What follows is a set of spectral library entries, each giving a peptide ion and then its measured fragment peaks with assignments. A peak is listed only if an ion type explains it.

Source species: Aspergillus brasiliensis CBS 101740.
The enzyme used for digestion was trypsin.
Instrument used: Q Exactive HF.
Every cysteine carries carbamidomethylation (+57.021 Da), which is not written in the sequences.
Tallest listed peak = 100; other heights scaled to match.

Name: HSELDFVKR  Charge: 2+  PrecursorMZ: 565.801
84.081|32 (immonium K-NH3),
86.096|20 (immonium L/I),
110.071|100 (immonium H),
175.119|33 (y1),
225.097|18 (b2),
549.354|18 (y4),
556.792|21 (precursor-H2O++),
906.505|15 (y7),
993.526|38 (y8)
Match confidence: 99%